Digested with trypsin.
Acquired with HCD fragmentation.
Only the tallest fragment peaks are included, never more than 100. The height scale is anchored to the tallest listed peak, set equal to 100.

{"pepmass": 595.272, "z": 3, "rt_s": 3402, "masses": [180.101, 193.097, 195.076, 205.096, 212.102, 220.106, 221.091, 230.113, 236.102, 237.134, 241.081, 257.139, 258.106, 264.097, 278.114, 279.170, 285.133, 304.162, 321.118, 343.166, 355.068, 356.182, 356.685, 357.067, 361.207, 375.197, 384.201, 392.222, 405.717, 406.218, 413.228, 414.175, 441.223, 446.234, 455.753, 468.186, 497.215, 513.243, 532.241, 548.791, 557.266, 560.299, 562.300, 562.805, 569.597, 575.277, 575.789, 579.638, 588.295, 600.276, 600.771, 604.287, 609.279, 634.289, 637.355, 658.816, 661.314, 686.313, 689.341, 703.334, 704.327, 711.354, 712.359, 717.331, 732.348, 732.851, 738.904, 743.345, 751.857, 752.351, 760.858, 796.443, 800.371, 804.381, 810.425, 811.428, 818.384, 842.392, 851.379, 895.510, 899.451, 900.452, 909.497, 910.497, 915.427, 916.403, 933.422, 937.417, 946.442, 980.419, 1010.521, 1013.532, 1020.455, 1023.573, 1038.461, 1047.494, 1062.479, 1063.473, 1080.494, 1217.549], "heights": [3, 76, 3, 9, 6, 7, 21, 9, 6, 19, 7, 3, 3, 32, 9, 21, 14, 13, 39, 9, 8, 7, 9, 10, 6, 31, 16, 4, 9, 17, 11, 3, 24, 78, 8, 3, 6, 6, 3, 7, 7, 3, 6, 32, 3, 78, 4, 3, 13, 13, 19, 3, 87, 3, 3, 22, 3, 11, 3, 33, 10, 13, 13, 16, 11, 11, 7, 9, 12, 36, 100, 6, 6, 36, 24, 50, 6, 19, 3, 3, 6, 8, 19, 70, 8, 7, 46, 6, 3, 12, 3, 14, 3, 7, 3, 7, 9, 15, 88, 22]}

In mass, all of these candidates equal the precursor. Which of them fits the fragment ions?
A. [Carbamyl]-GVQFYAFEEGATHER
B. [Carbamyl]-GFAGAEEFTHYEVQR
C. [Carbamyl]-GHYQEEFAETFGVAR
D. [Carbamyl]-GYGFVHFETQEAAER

Candidate D. Compare the matched b and y ions: 3 for A, 1 for B, 1 for C and 19 for D.

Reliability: high, 99%
Marked peaks: 760.86 (y13++), 1080.49 (y9+), 609.28 (y10++), 446.23 (y4+), 575.28 (y5+), 193.10 (int YG-CO), 933.42 (y8+), 321.12 (b3+), 804.38 (y7+), 752.35 (y13-NH3++), 703.33 (y6+), 264.10 (b2+), 375.20 (y3+), 441.22 (int GFVH), 658.82 (y11++), 1217.55 (y10+), 221.09 (int YG), 237.13 (int VH), 842.39 (y14++), 600.77 (y10-NH3++), 384.20 (int FVH), 285.13 (int HF), 304.16 (y2+), 600.28 (y10-H2O++), 751.86 (y13-H2O++), 980.42 (b8+), 732.85 (y12++ isotope), 732.35 (y12++), 343.17 (y6-H2O++), 1062.48 (y9-H2O+), 205.10 (int GF), 230.11 (int TQ), 916.40 (y8-NH3+), 557.27 (y5-H2O+), 212.10 (int TQ-H2O), 236.10 (a2+), 513.24 (int VHFE), 257.14 (int HF-CO), 468.19 (b4+), 258.11 (int QE), 414.18 (int HFE), 851.38 (b7+)